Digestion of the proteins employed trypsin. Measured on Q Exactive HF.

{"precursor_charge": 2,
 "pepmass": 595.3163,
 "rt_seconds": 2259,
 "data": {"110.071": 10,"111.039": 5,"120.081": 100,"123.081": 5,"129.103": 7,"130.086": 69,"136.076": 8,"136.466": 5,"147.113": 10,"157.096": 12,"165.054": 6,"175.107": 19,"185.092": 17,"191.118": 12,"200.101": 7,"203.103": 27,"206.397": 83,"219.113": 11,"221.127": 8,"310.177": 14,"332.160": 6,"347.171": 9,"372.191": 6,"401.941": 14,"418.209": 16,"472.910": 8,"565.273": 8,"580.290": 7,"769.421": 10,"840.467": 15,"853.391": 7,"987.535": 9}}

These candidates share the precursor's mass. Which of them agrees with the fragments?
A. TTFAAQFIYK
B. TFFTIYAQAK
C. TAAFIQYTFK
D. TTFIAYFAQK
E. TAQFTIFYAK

A
The b and y ions that match come to 6 for A, 1 for B, 1 for C, 4 for D and 1 for E.

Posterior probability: 0.99
What each peak is:
- immonium F, 120.081
- y1-17, 130.086
- b2, 203.103
- a2, 175.107
- b2-18, 185.092
- int(FAAQ), 418.209
- y7, 840.467
- y2, 310.177
- int(FA-28), 191.118
- int(FA), 219.113
- y6, 769.421
- y1, 147.113
- y8, 987.535
- int(AQF), 347.171
- immonium Y, 136.076
- int(AQ), 200.101
- y1-18, 129.103
- b3-18, 332.160